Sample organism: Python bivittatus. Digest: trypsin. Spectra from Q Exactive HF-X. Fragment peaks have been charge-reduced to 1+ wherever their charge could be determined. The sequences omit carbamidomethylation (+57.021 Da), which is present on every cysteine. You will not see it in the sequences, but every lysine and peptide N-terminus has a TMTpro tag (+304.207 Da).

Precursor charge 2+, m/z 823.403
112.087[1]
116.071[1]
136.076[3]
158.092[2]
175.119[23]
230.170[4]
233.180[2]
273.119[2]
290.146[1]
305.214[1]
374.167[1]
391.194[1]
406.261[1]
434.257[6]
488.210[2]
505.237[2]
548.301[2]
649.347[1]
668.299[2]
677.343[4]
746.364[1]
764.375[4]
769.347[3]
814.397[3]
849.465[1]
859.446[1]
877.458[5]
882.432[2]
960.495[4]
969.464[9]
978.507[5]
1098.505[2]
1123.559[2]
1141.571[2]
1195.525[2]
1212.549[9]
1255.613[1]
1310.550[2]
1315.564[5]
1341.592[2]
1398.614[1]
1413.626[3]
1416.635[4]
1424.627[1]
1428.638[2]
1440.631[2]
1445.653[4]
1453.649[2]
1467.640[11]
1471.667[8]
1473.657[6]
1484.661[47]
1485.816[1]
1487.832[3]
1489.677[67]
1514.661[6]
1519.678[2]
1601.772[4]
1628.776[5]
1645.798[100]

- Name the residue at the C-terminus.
  R (arginine).

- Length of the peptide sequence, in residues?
  A total of 11 residues.

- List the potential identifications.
  ENESLTYNTDR
Probability correct: 99%

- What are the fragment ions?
  112.087,imm. R-NH3
136.076,imm. Y
158.092,y1-NH3
175.119,y1
273.119,y2-NH3
290.146,y2
305.214,cleaved tag
374.167,y3-NH3
391.194,y3
406.261,a1
434.257,b1
488.210,y4-NH3
505.237,y4
548.301,b2
649.347,a3
668.299,y5
677.343,b3
746.364,b4-H2O
764.375,b4
769.347,y6
814.397,parent-H2O^2
849.465,a5
859.446,b5-H2O
877.458,b5
882.432,y7
960.495,b6-H2O
969.464,y8
978.507,b6
1098.505,y9
1123.559,b7-H2O
1141.571,b7
1195.525,y10-NH3
1212.549,y10
1255.613,b8
1645.798,parent

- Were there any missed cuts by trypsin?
  None present.

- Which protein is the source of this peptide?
  Palladin (PALLD, A0A9F2WBI8), residues 581 to 591.

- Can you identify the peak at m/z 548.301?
  Peak m/z 548.301 -> b2: the first 2 residues (EN), charge 1+.

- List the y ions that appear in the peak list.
  y1, y2, y3, y4, y5, y6, y7, y8, y9 and y10.